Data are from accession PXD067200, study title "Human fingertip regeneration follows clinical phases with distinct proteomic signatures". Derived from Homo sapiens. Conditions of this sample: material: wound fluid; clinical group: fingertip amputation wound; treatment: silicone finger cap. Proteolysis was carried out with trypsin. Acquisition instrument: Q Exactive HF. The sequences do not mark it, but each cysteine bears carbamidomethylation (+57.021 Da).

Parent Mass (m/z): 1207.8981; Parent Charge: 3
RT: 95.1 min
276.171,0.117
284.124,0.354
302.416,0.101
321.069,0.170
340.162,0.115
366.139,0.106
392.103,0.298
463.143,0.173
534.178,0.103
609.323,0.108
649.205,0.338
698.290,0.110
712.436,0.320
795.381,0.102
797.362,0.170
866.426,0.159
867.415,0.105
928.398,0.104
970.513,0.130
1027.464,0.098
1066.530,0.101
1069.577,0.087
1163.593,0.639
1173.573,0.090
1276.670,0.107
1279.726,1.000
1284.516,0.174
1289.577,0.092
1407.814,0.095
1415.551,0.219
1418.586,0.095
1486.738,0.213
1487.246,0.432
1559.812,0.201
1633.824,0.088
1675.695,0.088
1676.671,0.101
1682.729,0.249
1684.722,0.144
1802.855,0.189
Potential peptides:
1. CCAAADPHECYAK[+43.0058]VFDEFKPLVEEPQNLIK [0.35]
2. something else [0.65]
Ions assigned: {"internal-FK": 276.171, "internal-ADP": 284.124, "b(2)": 321.069, "internal-PQN": 340.162, "b(3)": 392.103, "b(4)": 463.143, "b(5)": 534.178, "b(6)": 649.205, "y(6)": 712.436, "y(8)": 970.513, "y(9)": 1069.577, "y(11)": 1279.726, "y(12)": 1407.814, "y(24) 2+": 1487.246, "b(14)": 1676.671}